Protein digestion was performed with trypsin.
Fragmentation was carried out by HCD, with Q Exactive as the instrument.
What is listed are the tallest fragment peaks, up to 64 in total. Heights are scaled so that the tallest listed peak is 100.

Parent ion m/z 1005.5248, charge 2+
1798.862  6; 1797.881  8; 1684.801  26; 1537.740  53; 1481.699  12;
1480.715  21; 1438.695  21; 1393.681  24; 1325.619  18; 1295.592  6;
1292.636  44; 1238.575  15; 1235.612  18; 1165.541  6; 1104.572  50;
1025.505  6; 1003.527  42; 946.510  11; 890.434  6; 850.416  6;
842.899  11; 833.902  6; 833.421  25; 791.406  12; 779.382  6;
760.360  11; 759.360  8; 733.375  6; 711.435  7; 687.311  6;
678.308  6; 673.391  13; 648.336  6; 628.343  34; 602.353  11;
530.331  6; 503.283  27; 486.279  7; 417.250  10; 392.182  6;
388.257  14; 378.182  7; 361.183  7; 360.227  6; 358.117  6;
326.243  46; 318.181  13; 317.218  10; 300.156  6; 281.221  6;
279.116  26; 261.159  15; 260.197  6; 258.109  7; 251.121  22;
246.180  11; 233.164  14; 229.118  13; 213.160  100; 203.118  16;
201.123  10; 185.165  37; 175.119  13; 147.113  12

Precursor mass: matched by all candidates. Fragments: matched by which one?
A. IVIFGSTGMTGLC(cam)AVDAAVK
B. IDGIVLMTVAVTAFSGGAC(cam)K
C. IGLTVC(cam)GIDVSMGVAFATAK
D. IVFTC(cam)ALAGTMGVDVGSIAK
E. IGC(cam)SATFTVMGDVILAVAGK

Result: A, IVIFGSTGMTGLC(cam)AVDAAVK.

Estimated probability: 0.99
Peak annotations: [(147.113, "y1"), (246.180, "y2"), (317.218, "y3"), (388.257, "y4"), (503.283, "y5"), (602.353, "y6"), (673.391, "y7"), (833.421, "y8"), (946.510, "y9"), (1003.527, "y10"), (1104.572, "y11"), (1235.612, "y12"), (1292.636, "y13"), (1393.681, "y14"), (1480.715, "y15"), (1537.740, "y16"), (1684.801, "y17"), (842.899, "y17(2+)"), (1797.881, "y18"), (213.160, "b2"), (326.243, "b3"), (530.331, "b5"), (760.360, "y16-18(2+)"), (833.902, "y17-18(2+)"), (890.434, "y18-18(2+)"), (185.165, "a2"), (233.164, "int IF-28"), (258.109, "int DAA"), (261.159, "int IF"), (318.181, "int IFG"), (360.227, "int VIF"), (417.250, "int VIFG")]